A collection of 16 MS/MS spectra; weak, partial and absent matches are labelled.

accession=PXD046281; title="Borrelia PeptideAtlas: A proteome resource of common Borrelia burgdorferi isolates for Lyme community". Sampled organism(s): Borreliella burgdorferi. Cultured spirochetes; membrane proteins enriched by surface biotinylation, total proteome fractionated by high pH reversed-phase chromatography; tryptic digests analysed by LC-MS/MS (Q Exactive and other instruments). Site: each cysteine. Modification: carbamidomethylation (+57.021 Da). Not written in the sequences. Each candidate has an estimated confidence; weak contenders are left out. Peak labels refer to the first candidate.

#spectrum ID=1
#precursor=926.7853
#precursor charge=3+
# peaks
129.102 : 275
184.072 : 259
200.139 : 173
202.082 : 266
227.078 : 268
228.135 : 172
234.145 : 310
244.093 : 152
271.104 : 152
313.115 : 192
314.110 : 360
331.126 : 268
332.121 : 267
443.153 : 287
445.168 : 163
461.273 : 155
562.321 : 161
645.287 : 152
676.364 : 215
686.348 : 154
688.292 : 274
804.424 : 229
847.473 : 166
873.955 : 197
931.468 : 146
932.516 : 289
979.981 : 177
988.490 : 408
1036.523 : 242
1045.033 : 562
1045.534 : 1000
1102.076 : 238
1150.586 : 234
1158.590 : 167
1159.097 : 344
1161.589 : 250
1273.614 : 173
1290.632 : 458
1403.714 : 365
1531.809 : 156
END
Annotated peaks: no assignments
Top candidate: unknown

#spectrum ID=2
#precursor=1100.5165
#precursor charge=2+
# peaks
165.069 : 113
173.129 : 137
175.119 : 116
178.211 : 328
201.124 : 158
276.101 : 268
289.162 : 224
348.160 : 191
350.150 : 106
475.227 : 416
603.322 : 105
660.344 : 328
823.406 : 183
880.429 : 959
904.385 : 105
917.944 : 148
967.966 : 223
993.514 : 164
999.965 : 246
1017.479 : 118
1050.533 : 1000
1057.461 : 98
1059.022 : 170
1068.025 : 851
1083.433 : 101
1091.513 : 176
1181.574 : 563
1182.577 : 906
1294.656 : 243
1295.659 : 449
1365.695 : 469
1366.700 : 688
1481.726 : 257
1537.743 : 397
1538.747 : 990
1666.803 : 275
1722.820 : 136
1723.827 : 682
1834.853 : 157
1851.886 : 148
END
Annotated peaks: y10 (1050.533) | y15 isotope (1538.747) | y8 (880.429) | y11 isotope (1182.577) | precursor-CH4SO²⁺ (1068.025) | y13 isotope (1366.700) | y11 (1181.574) | y13 (1365.695) | y12 isotope (1295.659) | y4 (475.227) | y15 (1537.743) | y6 (660.344) | y16 (1666.803) | int. M[Oxidation]Q (276.101) | y19²⁺ (999.965) | y12 (1294.656) | y2 (289.162) | y19-CH4SO²⁺ (967.966) | b3 (348.160) | y7 (823.406) | y9 (993.514) | b2 (201.124) | y18-NH3 (1834.853) | a2 (173.129) | y1 (175.119) | y5 (603.322)
Top candidate: SIM[Oxidation]QGQ[Deamidated]GDALMGIGYGKGENR at M+1
Probability correct: 65%
Also possible: SIM[Oxidation]QGQGDALMGIGYGKGENR at M+2 15%; SIM[Oxidation]Q[Deamidated]GQGDALMGIGYGKGENR at M+1 10%
A deamidated peptide is hard to tell from a heavier isotope of the unmodified one.

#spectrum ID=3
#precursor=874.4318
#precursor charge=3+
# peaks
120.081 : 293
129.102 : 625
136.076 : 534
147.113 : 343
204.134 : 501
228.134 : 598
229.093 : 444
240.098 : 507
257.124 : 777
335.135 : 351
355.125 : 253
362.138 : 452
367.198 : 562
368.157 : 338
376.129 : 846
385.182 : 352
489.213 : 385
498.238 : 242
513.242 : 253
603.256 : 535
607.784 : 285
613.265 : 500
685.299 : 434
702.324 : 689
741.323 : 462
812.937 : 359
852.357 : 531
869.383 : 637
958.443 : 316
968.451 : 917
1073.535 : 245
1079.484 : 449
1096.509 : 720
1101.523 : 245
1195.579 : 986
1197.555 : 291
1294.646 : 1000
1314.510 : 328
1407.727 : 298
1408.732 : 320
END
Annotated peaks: y11 (1294.646) | y10 (1195.579) | y8 (968.451) | b3 (376.129) | int. QQ (257.124) | y9 (1096.509) | b6 (702.324) | y7 (869.383) | y1-H2O (129.102) | int. IN (228.134) | y3 (367.198) | b5 (603.256) | Y immonium (136.076) | y7-NH3 (852.357) | y2 (204.134) | y5 (613.265) | y6 (741.323) | y9-NH3 (1079.484) | b2 (229.093) | b6-NH3 (685.299) | b4 (489.213) | int. QQQ (385.182) | y1 (147.113) | y12 isotope (1408.732) | b8 (958.443) | y12 (1407.727) | int. QQQQ (513.242) | y4 (498.238)
Top candidate: NNM[Oxidation]INVQQQQIVVQVQQDMYGK
Probability correct: 99%

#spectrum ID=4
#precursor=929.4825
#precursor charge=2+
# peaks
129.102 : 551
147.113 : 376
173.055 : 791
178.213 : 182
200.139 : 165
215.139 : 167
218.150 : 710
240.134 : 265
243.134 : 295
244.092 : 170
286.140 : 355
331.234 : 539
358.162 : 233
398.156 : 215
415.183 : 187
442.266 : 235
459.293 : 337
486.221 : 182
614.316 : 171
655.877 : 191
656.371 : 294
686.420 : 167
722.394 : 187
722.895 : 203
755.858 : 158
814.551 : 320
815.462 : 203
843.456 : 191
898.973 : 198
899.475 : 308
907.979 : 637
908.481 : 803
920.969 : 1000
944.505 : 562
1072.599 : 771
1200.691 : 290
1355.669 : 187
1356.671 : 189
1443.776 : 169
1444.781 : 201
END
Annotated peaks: y9 (1072.599) | y2 (218.150) | y8 (944.505) | y1-H2O (129.102) | y3 (331.234) | y1 (147.113) | y4 (459.293) | y11-NH3²⁺ (656.371) | y10 (1200.691) | y4-NH3 (442.266) | int. LED (358.162) | y7 (815.462) | y12²⁺ isotope (722.895) | y12 isotope (1444.781) | y11-H2O²⁺ (655.877) | y14²⁺ (843.456) | y12²⁺ (722.394) | int. LEDQ (486.221) | y12 (1443.776) | y6 (686.420) | y2-H2O (200.139)
Top candidate: [Acetyl]-ELEDQKKEENIQIAK at M+1
Probability correct: 99%

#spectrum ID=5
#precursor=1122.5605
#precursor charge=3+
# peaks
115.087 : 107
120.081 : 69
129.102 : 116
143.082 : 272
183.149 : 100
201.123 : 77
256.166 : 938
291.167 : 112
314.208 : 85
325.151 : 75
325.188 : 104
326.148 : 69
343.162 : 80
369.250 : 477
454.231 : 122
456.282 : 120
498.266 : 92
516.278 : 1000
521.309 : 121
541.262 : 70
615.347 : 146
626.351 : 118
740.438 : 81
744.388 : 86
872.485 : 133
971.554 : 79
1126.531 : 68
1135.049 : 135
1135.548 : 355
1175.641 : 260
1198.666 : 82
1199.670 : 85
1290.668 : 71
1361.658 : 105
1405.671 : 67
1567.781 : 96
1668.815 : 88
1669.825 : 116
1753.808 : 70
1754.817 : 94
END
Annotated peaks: no assignments
Top candidate: unassigned

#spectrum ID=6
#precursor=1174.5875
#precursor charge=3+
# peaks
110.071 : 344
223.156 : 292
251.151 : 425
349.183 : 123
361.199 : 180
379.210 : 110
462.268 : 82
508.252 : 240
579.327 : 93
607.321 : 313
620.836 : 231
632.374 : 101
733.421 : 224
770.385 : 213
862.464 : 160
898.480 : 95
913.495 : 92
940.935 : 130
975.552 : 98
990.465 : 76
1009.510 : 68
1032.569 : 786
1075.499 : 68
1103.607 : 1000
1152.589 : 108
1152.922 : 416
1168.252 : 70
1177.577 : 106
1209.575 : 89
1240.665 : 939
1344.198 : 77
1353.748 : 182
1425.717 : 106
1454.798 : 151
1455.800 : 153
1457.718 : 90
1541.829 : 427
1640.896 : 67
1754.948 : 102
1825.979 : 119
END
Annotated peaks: no assignments
Top candidate: not identified

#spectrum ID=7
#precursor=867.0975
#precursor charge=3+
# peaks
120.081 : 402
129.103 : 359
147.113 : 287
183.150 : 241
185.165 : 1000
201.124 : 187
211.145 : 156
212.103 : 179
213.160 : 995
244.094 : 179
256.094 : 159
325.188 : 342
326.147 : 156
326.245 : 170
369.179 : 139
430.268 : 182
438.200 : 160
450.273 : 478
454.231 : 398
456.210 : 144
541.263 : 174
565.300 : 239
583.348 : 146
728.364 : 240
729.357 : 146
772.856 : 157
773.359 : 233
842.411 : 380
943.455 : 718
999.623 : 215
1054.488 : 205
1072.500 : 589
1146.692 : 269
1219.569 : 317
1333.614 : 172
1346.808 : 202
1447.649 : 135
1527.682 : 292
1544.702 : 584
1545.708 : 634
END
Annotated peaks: no assignments
Top candidate: unassigned

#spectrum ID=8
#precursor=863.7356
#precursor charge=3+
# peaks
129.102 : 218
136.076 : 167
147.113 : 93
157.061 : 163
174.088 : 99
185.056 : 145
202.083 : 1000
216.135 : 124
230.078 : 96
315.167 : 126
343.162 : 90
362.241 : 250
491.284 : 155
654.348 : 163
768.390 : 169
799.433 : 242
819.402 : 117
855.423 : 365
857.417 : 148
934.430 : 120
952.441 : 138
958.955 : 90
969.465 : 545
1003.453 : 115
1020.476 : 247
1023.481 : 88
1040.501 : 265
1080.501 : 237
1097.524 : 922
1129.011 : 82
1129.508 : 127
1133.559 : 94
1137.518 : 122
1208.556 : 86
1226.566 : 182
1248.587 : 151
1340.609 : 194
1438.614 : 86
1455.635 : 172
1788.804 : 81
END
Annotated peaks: no assignments
Top candidate: unknown

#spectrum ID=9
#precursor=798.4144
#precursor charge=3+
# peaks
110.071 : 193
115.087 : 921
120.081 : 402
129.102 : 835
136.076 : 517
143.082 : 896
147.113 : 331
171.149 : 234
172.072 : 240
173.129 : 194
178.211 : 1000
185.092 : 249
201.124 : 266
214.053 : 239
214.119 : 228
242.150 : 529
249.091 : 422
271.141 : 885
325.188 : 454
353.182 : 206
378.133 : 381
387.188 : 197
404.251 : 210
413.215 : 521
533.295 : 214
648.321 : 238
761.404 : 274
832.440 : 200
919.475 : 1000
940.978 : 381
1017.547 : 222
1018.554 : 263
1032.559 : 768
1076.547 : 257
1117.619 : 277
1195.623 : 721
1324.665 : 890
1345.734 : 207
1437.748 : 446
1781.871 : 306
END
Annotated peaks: y8 (919.475) | y11 (1324.665) | y1-H2O (129.102) | y9 (1032.559) | y10 (1195.623) | int. QL (242.150) | Y immonium (136.076) | y12 (1437.748) | y16²⁺ (940.978) | y1 (147.113) | y15 (1781.871) | y6 (761.404) | int. VT (201.124) | y19²⁺ (1076.547) | y5 (648.321) | y4 (533.295) | y3 (404.251) | y7 (832.440) | int. EEK (387.188) | int. VT-CO (173.129)
Top candidate: [Acetyl]-VVN[Deamidated]GVVTDQLEYLSAIDEEKK at M+1
Probability correct: 90%

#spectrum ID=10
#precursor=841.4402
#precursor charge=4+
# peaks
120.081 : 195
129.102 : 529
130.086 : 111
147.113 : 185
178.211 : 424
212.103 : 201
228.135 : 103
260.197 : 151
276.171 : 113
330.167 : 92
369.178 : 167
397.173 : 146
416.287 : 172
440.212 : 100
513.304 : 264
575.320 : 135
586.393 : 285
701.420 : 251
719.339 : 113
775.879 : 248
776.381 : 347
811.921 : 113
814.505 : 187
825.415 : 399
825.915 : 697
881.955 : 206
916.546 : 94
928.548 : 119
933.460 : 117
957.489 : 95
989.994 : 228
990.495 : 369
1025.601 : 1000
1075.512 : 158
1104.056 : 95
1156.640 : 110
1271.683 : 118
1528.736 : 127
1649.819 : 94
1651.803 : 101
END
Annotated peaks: y10 (1025.601) | b15²⁺ isotope (825.915) | y1-H2O (129.102) | b15²⁺ (825.415) | b18²⁺ isotope (990.495) | b14²⁺ isotope (776.381) | y6 (586.393) | y10²⁺ (513.304) | y7 (701.420) | b14²⁺ (775.879) | b18²⁺ (989.994) | b16²⁺ (881.955) | int. PN (212.103) | F immonium (120.081) | y8 (814.505) | y1 (147.113) | y4 (416.287) | y2 (260.197) | b5 (575.320) | y9 (928.548) | b2 (276.171) | b13²⁺ (719.339) | y1-NH3 (130.086) | y11 (1156.640) | int. IN (228.135) | int. PNLD (440.212) | b15 (1649.819) | int. ITD (330.167)
Top candidate: FKEAVGQGDKDFDLVITDINMPNLDGIGVIK at M+1
Probability correct: 55%
Also possible: FKEAVGQGDKDFDLVITDIN[Deamidated]MPNLDGIGVIK 30%
A deamidated peptide is hard to tell from a heavier isotope of the unmodified one.

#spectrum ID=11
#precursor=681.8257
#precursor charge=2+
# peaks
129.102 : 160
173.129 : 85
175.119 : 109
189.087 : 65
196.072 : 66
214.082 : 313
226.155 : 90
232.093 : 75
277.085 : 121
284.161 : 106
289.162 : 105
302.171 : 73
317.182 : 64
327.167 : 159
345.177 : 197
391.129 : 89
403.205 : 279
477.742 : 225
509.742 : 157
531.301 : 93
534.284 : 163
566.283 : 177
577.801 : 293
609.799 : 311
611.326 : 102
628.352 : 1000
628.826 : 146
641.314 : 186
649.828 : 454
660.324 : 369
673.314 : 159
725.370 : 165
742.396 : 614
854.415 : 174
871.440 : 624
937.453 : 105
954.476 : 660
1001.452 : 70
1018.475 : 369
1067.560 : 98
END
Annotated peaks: y5 (628.352) | y8-CH4SO (954.476) | y7 (871.440) | y6 (742.396) | y8 (1018.475) | y10²⁺ (609.799) | y10-CH4SO²⁺ (577.801) | y3 (403.205) | y8-CH4SO²⁺ (477.742) | y9²⁺ (566.283) | y7-NH3 (854.415) | y6-NH3 (725.370) | y9-CH4SO²⁺ (534.284) | y8²⁺ (509.742) | int. M[Oxidation]E (277.085) | y1 (175.119) | y2 (289.162) | y5-NH3 (611.326) | y9-CH4SO (1067.560) | y4 (531.301) | int. PK (226.155) | int. M[Oxidation]EN (391.129) | y8-NH3 (1001.452)
Top candidate: [Acetyl]-TSLM[Oxidation]ENPKNNR at M+1
Probability correct: 90%

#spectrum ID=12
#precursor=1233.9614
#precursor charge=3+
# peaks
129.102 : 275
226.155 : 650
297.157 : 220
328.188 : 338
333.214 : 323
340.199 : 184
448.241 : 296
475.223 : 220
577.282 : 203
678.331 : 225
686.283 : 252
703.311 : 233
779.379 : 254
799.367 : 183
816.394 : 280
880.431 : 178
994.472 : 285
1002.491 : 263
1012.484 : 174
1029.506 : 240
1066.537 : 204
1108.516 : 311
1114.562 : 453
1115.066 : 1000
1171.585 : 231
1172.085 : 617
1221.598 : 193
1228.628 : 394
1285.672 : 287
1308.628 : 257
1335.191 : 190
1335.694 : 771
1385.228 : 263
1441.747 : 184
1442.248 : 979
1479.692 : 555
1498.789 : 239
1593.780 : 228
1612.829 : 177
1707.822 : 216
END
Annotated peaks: no assignments
Top candidate: unknown

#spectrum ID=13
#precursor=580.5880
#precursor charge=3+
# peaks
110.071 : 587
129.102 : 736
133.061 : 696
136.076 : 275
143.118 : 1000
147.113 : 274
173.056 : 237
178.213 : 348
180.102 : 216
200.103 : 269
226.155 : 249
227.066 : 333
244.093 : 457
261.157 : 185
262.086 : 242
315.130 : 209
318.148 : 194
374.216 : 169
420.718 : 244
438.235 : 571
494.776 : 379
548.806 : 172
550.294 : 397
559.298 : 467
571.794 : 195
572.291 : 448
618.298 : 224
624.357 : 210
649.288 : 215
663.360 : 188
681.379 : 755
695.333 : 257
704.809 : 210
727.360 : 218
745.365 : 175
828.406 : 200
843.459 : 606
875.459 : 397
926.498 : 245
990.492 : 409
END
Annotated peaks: no assignments
Top candidate: unknown

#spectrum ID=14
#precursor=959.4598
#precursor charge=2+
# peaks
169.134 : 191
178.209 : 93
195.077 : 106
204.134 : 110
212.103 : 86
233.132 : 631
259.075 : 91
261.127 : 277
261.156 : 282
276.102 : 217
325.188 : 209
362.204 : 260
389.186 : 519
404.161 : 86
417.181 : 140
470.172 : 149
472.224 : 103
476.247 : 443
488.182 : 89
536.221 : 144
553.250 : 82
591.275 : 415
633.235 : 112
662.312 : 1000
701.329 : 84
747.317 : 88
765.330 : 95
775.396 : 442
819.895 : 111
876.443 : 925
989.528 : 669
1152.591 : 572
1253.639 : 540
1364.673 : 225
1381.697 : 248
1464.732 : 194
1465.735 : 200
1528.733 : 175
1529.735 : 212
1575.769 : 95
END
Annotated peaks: y7 (662.312) | y9 (876.443) | y10 (989.528) | a2 (233.132) | y11 (1152.591) | y12 (1253.639) | b3 (389.186) | y5 (476.247) | y8 (775.396) | y6 (591.275) | y3 (261.156) | b2 (261.127) | y4 (362.204) | y13 (1381.697) | y13-NH3 (1364.673) | int. QM[Oxidation] (276.102) | y14 isotope (1529.735) | b3-CH4SO (325.188) | y14-CH4SO isotope (1465.735) | y14-CH4SO (1464.732) | y14 (1528.733) | b4 (536.221) | y15-H2O²⁺ (819.895) | y2 (204.134) | b4-CH4SO (472.224) | b6 (765.330) | b6-H2O (747.317) | int. QM[Oxidation]Q (404.161) | b6-CH4SO (701.329)
Top candidate: M[Oxidation]IQM[Oxidation]QTYLTIADNTGGK at M+1
Probability correct: 99%

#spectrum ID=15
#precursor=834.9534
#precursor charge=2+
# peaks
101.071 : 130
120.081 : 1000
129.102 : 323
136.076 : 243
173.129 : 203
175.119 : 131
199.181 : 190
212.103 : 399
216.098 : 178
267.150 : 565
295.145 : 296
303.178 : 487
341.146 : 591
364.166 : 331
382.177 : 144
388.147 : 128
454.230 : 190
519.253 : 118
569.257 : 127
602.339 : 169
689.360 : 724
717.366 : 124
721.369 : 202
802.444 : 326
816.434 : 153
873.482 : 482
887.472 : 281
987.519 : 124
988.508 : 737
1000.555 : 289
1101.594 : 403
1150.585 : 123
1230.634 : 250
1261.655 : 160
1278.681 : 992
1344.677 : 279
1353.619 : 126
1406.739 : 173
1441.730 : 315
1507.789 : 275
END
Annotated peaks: y9 (988.508) | y6 (689.360) | int. PNE (341.146) | y2 (303.178) | y8 (873.482) | y10 (1101.594) | y7 (802.444) | y13 (1441.730) | y12 (1344.677) | y11 (1230.634) | y13²⁺ (721.369) | int. LPNE (454.230) | a2 (199.181) | y1 (175.119) | Q immonium (101.071) | int. PNEID (569.257) | y4 (519.253)
Top candidate: ILPNEIDAIGITN[Deamidated]QR at M+1
Probability correct: 98%

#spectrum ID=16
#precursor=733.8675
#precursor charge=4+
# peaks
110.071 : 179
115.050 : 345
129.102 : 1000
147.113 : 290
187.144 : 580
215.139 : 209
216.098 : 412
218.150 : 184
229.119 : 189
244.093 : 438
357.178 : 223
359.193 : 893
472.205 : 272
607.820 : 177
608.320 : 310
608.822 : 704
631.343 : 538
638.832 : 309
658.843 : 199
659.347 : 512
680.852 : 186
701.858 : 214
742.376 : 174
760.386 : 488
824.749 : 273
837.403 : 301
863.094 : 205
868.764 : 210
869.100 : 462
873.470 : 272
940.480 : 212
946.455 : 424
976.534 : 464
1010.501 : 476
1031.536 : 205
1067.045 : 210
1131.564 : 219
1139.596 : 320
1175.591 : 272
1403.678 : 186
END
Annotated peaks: no assignments
Top candidate: not identified